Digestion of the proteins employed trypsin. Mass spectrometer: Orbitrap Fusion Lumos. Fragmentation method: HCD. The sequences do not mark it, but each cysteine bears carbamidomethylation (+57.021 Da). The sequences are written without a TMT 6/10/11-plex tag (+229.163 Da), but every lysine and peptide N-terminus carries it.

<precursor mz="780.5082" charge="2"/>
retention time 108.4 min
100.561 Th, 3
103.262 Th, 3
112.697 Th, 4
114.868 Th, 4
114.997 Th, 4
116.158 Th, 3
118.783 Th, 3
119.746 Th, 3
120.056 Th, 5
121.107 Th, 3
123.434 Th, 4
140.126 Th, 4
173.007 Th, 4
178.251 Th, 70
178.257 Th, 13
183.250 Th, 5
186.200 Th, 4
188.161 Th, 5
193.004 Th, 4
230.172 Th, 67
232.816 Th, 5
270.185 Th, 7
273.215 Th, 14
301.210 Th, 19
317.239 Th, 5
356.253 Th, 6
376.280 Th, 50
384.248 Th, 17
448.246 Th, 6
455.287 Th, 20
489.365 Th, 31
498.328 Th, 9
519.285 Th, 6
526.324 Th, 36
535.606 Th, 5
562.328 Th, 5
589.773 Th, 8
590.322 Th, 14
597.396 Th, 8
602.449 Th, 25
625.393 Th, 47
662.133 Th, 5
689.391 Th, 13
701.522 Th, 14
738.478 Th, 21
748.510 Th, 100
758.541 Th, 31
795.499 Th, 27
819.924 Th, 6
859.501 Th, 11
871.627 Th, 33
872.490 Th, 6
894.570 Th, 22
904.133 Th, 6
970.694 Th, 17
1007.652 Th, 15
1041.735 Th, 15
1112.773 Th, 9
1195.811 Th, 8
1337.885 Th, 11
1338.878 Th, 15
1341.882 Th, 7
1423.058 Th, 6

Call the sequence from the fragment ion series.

The 2+ precursor ion, m/z 780.5082, has neutral mass 1559.002 Da.

Here is the y series, read from the C-terminus and starting from water plus a proton (19.018):
y1 376.280: +357.262 = K(+229.16)
y2 489.365: +113.085 = L/I
y3 602.449: +113.084 = L/I
y4 701.522: +99.073 = V
y5 758.541: +57.019 = G
y6 871.627: +113.086 = L/I
y7 970.694: +99.067 = V
y8 1041.735: +71.041 = A
y9 1112.773: +71.038 = A
Last y ion to whole peptide (MH+): 447.24 = possibly A + M(+15.99), or M + S, after taking off the terminal +229.16 (order not shown)

We read the b series from the N-terminus, starting from a proton (1.007):
b1 301.210: +300.203 = A with the terminal +229.16
b2 448.246: +147.036 = M(+15.99)
b3 519.285: +71.039 = A
b4 590.322: +71.037 = A
b5 689.391: +99.069 = V
b7 859.501: +170.110 = possibly A + V, or G + L/I (order not shown)

With a calculated mass of 1558.989 Da, AM[+15.9949]AAVLGVILK is the matched peptide. Telling L from I takes more than these masses.

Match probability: 99%
Peak annotations: 230.172 [cleaved tag], 270.185 [int VLG], 273.215 [a1], 301.210 [b1], 376.280 [y1], 384.248 [b2-CH4SO], 448.246 [b2], 455.287 [b3-CH4SO], 489.365 [y2], 519.285 [b3], 526.324 [b4-CH4SO], 562.328 [a4], 590.322 [b4], 602.449 [y3], 625.393 [b5-CH4SO], 689.391 [b5], 701.522 [y4], 738.478 [b6-CH4SO], 748.510 [p-CH4SO^2+], 758.541 [y5], 795.499 [b7-CH4SO], 859.501 [b7], 871.627 [y6], 894.570 [b8-CH4SO], 970.694 [y7], 1007.652 [b9-CH4SO], 1041.735 [y8], 1112.773 [y9], 1195.811 [y10-CH4SO]